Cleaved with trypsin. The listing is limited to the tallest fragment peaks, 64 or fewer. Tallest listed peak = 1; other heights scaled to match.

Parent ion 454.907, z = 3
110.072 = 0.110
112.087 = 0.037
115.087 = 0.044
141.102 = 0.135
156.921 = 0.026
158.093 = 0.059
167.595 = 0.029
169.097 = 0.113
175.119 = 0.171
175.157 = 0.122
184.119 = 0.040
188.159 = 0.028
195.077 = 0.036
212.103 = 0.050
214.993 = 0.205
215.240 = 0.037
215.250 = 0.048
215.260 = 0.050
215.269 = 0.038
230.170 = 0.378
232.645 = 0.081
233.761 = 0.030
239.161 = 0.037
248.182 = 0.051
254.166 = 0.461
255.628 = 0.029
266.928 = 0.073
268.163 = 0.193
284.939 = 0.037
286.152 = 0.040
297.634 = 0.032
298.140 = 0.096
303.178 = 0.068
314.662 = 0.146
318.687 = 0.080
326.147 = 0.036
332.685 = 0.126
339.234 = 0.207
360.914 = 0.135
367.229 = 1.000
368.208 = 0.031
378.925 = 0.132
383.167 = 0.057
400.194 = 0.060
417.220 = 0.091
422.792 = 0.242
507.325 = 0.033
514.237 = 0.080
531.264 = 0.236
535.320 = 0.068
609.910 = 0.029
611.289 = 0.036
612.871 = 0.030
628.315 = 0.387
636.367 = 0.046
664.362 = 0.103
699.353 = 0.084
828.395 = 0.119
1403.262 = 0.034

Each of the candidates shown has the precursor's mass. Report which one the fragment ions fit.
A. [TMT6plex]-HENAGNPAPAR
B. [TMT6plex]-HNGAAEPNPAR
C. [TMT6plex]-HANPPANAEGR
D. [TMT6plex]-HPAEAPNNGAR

D, which is [TMT6plex]-HPAEAPNNGAR.

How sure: very strong
Peak assignments:
- 175.119: y1 +R
- 303.178: y3 +GA
- 417.220: y4 +N
- 531.264: y5 +N
- 628.315: y6 +P
- 314.662: y6(2+)
- 699.353: y7 +A
- 828.395: y8 +E
- 367.229: b1 +[TMT6plex]-H
- 184.119: b1(2+)
- 232.645: b2(2+) +P
- 535.320: b3 +A
- 268.163: b3(2+)
- 664.362: b4 +E
- 332.685: b4(2+)
- 158.093: y1-17
- 286.152: y3-17
- 400.194: y4-17
- 514.237: y5-17
- 611.289: y6-17
- 339.234: a1
- 507.325: a3
- 636.367: a4
- 141.102: int PA-28
- 169.097: int PA
- 212.103: int PN
- 298.140: int PAE
- 326.147: int PNN
- 383.167: int PNNG
- 110.072: imm. H
- 112.087: imm. R-17
- 230.170: intact tag